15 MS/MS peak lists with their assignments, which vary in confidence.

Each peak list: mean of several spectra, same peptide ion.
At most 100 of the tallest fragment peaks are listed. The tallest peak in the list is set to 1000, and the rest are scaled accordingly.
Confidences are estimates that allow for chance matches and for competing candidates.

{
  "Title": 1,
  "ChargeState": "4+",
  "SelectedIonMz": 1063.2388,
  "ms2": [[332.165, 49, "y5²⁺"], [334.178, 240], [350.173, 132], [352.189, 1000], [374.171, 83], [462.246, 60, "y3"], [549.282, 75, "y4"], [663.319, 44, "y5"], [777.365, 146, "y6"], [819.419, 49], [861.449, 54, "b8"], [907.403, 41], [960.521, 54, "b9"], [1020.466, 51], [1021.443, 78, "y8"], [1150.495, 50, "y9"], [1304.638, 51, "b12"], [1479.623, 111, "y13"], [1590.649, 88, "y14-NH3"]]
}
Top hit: LGFKGETQVTDQLTGYGQWEYQIQGNSAEN[+0.9840]ENNSWTR
How sure: tentative
Close rivals: LGFKGETQVTDQLTGYGQWEYQIQGN[+0.9840]SAENENNSWTR [doubtful]; LGFKGETQVTDQLTGYGQWEYQIQGNSAENEN[+0.9840]NSWTR [doubtful]
The peaks do not settle the modification site.
Taxon: Escherichia coli

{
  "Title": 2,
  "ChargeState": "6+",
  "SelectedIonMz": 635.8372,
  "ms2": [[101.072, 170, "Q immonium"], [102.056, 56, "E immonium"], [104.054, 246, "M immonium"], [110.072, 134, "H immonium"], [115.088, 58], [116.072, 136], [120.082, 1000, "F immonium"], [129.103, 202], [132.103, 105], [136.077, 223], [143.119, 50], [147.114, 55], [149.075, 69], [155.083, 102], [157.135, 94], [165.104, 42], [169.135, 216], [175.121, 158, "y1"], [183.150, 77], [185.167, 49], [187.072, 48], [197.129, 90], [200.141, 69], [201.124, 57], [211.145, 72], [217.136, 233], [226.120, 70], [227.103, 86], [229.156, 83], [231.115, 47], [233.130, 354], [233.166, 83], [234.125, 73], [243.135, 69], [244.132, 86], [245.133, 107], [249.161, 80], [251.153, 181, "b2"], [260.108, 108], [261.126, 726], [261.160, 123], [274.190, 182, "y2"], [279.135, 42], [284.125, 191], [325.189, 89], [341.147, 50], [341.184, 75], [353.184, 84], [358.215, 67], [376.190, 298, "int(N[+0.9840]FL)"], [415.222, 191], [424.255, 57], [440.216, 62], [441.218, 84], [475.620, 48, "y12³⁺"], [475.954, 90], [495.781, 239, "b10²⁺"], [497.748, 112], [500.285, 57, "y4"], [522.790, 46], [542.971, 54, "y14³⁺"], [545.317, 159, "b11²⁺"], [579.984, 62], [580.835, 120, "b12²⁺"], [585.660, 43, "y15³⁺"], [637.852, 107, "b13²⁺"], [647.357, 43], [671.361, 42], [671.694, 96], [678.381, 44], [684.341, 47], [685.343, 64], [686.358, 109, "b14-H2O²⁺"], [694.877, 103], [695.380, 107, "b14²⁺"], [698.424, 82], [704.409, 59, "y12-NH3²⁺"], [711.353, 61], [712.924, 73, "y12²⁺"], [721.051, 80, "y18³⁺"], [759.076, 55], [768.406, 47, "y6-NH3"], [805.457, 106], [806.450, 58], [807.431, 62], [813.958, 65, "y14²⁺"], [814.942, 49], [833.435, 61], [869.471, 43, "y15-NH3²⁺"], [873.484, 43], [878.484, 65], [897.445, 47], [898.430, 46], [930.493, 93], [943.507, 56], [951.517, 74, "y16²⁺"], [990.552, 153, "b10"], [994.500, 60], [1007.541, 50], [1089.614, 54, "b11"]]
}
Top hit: LHALRVDGGAVANN[+0.9840]FLMQFQSDILGTRVERPEVR
How sure: leaning
Close rivals: LHALRVDGGAVAN[+0.9840]NFLMQFQSDILGTRVERPEVR [doubtful]
The peaks do not settle the modification site.
Taxon: Escherichia coli

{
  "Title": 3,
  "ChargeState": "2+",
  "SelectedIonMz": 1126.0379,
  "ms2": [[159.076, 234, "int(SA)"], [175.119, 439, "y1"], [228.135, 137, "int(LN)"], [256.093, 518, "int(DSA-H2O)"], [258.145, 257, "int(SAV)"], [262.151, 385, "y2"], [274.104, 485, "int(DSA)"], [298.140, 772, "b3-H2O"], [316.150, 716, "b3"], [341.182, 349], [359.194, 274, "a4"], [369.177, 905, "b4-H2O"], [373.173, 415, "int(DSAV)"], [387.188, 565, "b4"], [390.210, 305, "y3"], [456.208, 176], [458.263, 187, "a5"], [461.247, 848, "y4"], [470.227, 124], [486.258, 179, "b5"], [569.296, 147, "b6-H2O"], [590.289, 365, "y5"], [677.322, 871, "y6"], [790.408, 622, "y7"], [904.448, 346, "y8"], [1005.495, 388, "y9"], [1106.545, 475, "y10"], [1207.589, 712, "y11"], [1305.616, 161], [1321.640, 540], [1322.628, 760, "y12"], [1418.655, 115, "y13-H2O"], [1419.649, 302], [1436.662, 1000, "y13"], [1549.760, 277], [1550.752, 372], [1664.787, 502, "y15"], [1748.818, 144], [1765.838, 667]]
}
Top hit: LDSAVTN[+0.9840]LNN[+0.9840]TTTNLSEAQSR
How sure: tentative
Close rivals: LDSAVTN[+0.9840]LN[+0.9840]NTTTNLSEAQSR [tentative]
The peaks do not settle the modification site.
Taxon: Escherichia coli

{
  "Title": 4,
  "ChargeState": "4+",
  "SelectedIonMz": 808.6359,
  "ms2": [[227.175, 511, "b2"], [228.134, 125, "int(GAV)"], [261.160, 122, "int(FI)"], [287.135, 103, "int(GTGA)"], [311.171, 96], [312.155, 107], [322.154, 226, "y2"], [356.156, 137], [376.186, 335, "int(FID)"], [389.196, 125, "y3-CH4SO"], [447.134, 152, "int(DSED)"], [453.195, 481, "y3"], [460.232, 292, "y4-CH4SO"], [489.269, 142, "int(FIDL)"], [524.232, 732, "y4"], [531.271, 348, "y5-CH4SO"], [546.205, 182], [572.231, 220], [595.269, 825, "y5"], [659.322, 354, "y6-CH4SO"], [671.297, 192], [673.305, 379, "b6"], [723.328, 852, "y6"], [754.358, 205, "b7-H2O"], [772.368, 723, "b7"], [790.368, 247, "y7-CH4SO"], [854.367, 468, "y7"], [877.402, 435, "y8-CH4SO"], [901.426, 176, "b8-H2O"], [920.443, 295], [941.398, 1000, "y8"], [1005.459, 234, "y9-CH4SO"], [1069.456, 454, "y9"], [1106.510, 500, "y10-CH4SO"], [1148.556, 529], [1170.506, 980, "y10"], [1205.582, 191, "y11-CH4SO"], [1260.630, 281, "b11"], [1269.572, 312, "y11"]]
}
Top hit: LLDSEDVFIDLLTDSGTGAVTQSMQAAMM[+15.9949]R
How sure: leaning
Close rivals: LLDSEDVFIDLLTDSGTGAVTQSMQAAM[+15.9949]MR [doubtful]
The peaks do not settle the modification site.
Taxon: Escherichia coli

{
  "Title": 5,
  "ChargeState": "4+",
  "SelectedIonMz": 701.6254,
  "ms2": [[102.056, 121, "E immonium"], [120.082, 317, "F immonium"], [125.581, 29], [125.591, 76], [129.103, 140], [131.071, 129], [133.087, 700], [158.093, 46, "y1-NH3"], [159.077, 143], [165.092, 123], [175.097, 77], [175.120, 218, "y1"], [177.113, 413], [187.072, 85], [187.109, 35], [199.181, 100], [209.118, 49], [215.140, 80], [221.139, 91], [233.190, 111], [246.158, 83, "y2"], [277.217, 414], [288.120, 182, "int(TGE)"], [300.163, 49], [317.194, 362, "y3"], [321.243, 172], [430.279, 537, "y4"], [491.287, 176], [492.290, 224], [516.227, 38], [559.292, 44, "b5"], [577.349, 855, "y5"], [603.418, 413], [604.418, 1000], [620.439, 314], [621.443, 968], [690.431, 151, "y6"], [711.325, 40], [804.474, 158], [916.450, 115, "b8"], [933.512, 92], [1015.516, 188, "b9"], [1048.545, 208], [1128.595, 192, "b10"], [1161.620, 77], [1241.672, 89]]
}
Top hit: LKDMALEDVLIITGELDEN[+0.9840]LFLAAR
How sure: fairly confident
Modified residues: deamidation on N19; Intensity explained: 33%; Taxon: Escherichia coli; Order not fixed by the main ion series: L1-A5, L6-D8, I11-N19

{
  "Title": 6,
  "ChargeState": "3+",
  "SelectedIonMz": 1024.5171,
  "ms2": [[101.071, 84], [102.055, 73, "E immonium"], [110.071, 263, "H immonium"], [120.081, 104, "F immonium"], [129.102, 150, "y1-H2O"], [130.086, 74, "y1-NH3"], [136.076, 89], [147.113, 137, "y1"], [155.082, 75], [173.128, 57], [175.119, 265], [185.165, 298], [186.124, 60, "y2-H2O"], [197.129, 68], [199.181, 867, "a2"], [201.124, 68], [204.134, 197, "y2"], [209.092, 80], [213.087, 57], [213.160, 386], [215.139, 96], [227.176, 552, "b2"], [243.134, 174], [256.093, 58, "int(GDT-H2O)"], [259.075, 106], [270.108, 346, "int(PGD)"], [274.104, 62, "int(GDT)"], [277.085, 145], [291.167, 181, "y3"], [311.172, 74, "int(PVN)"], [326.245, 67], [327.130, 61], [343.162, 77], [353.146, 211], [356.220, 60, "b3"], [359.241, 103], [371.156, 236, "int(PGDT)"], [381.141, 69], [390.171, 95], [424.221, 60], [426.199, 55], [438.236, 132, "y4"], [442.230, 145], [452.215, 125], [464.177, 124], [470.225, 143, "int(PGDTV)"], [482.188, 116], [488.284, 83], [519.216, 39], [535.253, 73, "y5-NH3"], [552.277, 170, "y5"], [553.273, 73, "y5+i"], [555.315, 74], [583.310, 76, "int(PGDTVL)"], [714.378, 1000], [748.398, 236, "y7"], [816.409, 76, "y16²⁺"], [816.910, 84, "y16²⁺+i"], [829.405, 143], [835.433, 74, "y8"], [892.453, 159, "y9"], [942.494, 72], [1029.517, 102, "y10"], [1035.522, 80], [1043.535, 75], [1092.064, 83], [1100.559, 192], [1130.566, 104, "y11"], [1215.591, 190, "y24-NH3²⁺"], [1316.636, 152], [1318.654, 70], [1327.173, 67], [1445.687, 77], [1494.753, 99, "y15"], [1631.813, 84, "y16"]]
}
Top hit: LLEPGDTVLGM[+15.9949]NLAHGGHLTHGSPVNFSGK
How sure: fairly confident
Modified residues: oxidation on M11; Intensity explained: 49%; Taxon: Escherichia coli; Order not fixed by the main ion series: P4-A14, G16-L19, P24-V25

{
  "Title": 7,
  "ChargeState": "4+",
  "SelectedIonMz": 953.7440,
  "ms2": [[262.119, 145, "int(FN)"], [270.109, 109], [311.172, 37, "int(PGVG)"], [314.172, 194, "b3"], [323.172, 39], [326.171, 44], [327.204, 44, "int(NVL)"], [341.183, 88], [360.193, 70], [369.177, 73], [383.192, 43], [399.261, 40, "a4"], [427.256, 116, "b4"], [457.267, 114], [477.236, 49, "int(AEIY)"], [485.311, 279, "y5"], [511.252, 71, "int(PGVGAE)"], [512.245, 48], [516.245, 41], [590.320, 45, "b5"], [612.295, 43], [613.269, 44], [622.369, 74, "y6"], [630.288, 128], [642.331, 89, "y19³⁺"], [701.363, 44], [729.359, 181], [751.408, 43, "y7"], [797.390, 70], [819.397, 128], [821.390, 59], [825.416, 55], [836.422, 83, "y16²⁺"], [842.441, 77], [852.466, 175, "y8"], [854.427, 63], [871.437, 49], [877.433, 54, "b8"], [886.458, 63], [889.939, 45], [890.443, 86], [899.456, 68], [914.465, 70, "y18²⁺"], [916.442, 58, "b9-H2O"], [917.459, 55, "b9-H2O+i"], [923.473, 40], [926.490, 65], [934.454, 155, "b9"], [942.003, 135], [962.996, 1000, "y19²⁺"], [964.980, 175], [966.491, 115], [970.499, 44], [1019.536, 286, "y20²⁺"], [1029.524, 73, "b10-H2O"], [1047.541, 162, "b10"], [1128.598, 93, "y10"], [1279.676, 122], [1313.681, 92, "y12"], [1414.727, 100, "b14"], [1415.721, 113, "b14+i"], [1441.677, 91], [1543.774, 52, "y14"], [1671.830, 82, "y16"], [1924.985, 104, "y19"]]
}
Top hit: LAEIYSEAGLPNGVFNVLPGVGAETGQYLTEHPGIAK
How sure: confident
Modified residues: none; Intensity explained: 60%; Order not fixed by the main ion series: L1-E3, S6-A8, P11-V14, F15-V17, G20-V21, G22-A23, E24-T25, G26-Q27, Y28-L29, P33-K37

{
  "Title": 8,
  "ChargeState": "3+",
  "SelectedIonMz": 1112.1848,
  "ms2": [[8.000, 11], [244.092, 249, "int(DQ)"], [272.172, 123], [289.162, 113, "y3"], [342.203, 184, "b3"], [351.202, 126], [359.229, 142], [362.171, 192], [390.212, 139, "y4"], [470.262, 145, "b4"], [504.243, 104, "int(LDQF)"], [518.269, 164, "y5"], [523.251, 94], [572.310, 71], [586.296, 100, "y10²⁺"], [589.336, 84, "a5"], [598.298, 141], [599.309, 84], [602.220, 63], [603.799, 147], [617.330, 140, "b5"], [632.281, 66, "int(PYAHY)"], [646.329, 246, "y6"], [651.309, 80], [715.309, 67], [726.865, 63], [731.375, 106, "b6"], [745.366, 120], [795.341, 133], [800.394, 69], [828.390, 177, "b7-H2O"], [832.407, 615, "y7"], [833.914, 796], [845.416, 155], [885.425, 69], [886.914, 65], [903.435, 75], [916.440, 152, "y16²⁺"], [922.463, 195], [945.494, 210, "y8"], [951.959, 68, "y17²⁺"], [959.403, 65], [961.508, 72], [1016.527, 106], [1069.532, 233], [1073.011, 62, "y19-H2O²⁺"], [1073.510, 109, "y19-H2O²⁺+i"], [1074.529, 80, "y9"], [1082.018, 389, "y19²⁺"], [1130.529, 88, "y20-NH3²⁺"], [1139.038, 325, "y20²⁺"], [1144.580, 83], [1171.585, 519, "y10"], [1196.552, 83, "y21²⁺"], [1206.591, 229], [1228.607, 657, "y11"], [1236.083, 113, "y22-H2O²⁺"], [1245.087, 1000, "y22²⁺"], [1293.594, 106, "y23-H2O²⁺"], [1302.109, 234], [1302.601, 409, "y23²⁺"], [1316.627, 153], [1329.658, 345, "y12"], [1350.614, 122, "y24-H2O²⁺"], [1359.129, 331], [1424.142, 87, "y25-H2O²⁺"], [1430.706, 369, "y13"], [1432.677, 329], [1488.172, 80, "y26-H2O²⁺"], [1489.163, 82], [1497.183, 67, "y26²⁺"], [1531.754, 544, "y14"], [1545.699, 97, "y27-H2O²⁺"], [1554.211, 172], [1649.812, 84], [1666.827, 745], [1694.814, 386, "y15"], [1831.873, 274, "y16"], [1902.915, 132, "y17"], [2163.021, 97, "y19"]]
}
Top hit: LLDQFNN[+0.9840]PDNPYAHYTTTGPEIWQQTGGR
How sure: fairly confident
Close rivals: LLDQFN[+0.9840]NPDNPYAHYTTTGPEIWQQTGGR [doubtful]
The peaks do not settle the modification site.
Modified residues: deamidation on N7; Intensity explained: 62%; Taxon: Escherichia coli; Order not fixed by the main ion series: L1-D3, P11-Y12, G27-R29

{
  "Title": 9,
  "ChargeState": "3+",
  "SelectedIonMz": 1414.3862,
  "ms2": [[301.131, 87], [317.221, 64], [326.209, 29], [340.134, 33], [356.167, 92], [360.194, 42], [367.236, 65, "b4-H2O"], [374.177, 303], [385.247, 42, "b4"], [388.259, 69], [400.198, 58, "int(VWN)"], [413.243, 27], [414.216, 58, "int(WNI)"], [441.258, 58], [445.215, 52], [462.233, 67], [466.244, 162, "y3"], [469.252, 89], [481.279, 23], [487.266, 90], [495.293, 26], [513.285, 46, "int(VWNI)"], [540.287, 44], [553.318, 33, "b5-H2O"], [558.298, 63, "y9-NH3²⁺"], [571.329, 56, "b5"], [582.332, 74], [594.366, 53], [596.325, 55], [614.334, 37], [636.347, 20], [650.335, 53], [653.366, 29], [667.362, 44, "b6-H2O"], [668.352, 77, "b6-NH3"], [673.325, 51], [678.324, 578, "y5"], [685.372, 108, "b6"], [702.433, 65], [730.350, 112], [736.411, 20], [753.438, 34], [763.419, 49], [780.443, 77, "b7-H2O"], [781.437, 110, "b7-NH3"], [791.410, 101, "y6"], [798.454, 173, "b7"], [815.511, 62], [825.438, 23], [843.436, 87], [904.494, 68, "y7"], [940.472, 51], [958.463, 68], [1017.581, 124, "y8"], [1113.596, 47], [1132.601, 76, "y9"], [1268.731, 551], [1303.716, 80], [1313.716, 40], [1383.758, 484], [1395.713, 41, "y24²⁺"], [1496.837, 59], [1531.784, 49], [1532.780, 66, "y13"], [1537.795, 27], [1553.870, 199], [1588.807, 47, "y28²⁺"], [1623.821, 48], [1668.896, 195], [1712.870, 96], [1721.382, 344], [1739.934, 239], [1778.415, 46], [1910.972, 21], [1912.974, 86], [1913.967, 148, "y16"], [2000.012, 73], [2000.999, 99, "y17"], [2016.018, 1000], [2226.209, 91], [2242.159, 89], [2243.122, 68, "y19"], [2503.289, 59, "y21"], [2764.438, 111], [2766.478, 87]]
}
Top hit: LATVWNIPVATN[+0.9840]VATADFIIQ[+0.9840]SPHFN[+0.9840]DAVDILIPDYQR
How sure: fairly confident
Modified residues: deamidation on N12, deamidation on Q21 and deamidation on N26; Intensity explained: 30%; Taxon: Escherichia coli; Order not fixed by the main ion series: L1-V4, P8-A10, T11-A14, T15-D17, F18-I19, I20-Q21, P23-F25, N26-V29, P34-D35, Y36-R38

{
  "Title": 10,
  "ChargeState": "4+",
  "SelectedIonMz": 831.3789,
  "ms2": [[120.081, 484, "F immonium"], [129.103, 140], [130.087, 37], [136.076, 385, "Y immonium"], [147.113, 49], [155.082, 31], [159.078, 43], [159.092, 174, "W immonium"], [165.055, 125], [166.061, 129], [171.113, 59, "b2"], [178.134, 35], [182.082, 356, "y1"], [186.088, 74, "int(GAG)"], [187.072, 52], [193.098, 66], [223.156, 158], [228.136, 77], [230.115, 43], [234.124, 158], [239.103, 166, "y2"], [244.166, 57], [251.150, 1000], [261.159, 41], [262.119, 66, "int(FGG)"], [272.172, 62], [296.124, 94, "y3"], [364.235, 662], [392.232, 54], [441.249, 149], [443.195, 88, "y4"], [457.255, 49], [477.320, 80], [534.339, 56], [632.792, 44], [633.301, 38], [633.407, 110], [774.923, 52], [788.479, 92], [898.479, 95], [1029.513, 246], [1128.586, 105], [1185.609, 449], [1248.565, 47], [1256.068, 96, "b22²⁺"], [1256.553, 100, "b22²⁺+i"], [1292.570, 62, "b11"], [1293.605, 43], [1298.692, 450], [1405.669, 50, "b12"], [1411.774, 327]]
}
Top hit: LGWSQYHDTGFINNNGPTHENQLGAGAFGGY
How sure: fairly confident
Modified residues: none; Intensity explained: 29%; Taxon: Escherichia coli; Order not fixed by the main ion series: L1-G2, W3-F11, N13-Q22, L23-A27

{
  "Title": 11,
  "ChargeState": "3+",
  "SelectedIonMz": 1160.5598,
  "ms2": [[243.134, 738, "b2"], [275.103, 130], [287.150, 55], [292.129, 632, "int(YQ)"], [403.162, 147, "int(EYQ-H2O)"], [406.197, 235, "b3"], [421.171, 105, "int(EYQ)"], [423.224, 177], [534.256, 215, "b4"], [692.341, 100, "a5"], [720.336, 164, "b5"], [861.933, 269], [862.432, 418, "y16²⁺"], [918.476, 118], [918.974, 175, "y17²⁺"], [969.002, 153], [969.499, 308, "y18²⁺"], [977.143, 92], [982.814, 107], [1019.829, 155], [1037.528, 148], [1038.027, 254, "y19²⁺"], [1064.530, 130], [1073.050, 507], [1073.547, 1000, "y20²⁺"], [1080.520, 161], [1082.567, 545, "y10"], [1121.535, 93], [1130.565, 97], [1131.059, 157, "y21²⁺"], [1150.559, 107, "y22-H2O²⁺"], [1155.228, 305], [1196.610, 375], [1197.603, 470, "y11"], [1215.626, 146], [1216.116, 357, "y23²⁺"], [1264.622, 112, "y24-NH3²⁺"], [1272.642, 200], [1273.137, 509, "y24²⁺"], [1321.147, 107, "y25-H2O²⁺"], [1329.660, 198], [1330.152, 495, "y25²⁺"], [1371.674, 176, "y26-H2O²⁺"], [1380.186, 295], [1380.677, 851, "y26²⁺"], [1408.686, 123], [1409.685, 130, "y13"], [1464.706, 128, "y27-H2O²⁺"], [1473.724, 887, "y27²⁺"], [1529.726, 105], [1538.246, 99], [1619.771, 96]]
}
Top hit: LEYQWTNNIGDAHTIGTRPDN[+0.9840]GMLSLGVSYR
How sure: leaning
Close rivals: LEYQWTN[+0.9840]NIGDAHTIGTRPDNGMLSLGVSYR [doubtful]; LEYQWTNN[+0.9840]IGDAHTIGTRPDNGMLSLGVSYR [doubtful]
The peaks do not settle the modification site.
Taxon: Escherichia coli

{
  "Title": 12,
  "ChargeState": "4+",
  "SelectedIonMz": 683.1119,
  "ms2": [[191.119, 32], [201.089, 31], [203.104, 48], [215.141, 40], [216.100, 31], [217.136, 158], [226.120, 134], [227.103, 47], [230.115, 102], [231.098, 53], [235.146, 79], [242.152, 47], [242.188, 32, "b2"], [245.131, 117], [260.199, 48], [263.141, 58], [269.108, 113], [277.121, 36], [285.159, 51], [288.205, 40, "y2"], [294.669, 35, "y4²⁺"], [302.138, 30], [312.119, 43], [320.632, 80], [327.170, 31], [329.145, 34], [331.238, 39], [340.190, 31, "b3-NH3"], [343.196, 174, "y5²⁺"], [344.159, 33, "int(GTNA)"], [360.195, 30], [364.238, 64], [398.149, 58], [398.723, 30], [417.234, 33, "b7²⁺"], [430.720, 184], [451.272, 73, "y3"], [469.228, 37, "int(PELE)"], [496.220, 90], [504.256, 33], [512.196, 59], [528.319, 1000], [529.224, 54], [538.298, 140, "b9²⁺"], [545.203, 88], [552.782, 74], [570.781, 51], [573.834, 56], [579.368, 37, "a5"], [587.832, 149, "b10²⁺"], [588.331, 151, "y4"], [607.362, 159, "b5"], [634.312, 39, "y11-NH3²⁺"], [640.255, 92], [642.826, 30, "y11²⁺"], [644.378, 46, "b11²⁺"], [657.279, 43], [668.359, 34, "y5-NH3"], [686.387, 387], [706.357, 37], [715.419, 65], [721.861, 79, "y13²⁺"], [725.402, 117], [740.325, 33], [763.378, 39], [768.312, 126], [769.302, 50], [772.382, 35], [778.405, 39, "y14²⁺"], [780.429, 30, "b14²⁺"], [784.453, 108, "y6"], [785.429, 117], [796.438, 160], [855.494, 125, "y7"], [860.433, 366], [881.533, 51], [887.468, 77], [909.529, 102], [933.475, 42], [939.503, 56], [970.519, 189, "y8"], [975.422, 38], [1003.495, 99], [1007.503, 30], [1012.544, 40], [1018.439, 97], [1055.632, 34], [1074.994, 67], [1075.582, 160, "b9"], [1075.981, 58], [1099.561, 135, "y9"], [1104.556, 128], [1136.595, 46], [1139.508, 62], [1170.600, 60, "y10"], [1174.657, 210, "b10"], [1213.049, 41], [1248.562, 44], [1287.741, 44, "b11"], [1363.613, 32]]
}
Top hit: LKDLHPELEVIGTNAEDAVPHYLR
How sure: confident
Modified residues: none; Intensity explained: 28%; Order not fixed by the main ion series: L1-K2, D3-H5, P6-E7, L8-E9, G12-T13, L23-R24

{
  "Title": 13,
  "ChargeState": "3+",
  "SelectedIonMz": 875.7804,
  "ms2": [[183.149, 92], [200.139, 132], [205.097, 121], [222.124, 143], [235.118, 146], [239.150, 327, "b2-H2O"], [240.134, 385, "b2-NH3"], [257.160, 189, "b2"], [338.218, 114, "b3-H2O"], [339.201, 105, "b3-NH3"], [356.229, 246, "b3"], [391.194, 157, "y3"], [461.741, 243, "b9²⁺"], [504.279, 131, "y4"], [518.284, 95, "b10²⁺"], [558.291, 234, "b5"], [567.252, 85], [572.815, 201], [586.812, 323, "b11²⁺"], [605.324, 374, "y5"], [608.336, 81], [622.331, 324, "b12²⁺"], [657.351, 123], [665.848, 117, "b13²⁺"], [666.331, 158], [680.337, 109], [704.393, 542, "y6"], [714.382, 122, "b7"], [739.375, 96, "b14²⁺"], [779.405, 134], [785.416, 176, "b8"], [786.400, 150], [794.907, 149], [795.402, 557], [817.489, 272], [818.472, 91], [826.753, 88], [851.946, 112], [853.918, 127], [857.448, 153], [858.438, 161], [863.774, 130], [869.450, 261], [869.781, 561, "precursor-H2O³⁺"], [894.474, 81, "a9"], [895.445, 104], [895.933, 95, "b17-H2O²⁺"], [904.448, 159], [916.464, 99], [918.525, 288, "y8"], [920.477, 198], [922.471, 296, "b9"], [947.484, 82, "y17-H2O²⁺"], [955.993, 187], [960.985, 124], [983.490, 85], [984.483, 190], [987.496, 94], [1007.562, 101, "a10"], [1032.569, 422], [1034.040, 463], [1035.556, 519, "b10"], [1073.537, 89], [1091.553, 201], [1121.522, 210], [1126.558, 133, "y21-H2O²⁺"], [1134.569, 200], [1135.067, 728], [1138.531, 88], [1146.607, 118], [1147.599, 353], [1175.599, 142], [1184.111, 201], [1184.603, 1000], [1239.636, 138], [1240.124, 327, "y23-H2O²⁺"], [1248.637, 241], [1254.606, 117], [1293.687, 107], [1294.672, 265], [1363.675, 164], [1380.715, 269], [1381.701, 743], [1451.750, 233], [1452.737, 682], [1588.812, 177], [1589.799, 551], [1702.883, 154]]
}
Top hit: KQVSDGVAHIHASFN[+0.9840]N[+0.9840]TIVTITDR
How sure: tentative
Close rivals: KQ[+0.9840]VSDGVAHIHASFN[+0.9840]NTIVTITDR [tentative]
The peaks do not settle the modification site.
Taxon: Escherichia coli

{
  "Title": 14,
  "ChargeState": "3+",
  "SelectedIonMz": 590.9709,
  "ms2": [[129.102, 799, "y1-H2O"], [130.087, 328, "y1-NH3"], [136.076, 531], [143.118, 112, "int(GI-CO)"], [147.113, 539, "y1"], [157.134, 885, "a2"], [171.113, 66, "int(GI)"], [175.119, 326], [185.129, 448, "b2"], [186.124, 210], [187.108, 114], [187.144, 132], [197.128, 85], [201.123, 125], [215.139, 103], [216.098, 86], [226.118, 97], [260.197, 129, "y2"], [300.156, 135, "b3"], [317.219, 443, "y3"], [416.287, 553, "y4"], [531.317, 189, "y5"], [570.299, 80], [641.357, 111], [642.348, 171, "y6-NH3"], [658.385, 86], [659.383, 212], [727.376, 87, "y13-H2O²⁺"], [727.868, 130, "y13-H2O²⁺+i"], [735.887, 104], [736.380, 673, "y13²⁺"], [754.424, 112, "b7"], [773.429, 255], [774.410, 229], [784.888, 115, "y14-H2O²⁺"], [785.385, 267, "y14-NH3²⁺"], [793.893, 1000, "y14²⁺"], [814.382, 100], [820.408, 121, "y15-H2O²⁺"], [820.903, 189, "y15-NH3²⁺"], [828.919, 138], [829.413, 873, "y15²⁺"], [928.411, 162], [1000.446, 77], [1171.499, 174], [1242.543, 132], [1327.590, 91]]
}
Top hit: LADLRGQNEDQN[+0.9840]VGIK
How sure: confident
Modified residues: deamidation on N12; Intensity explained: 69%; Taxon: Escherichia coli; Order not fixed by the main ion series: L4-Q7, N8-Q11

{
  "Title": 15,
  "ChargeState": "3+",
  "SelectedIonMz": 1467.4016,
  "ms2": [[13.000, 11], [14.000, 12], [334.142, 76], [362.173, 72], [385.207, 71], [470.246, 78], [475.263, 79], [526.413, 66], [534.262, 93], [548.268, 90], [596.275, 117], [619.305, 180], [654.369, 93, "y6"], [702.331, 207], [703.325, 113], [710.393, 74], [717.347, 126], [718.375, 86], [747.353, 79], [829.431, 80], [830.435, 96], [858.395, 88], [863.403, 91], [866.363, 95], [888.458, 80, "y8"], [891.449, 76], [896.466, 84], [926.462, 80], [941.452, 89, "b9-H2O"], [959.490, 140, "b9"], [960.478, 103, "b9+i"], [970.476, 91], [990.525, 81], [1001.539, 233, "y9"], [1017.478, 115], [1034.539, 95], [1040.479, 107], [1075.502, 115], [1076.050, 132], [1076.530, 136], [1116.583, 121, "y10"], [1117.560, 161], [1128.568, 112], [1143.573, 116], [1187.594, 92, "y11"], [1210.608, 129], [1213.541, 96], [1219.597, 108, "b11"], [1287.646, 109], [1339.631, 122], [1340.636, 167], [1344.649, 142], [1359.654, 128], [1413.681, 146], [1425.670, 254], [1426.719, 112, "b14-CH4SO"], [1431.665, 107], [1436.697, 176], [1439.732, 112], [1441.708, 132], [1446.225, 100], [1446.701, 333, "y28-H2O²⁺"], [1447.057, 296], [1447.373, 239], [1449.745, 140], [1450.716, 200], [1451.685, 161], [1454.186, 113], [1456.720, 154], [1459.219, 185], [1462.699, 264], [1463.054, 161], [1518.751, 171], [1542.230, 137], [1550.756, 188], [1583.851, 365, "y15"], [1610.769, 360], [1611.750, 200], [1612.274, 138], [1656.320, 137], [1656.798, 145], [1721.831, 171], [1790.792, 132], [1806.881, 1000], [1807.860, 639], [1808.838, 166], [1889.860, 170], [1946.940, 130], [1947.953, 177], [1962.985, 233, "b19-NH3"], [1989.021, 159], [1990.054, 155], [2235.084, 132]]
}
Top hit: LFADEGLNVM[+15.9949]LVGDSLGMTVQGHDSTLPVTVADIAYHTAAVR
How sure: tentative
Close rivals: LFADEGLNVMLVGDSLGM[+15.9949]TVQGHDSTLPVTVADIAYHTAAVR [doubtful]
The peaks do not settle the modification site.

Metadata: Source species: Escherichia coli. The technique used to fragment the peptides was HCD.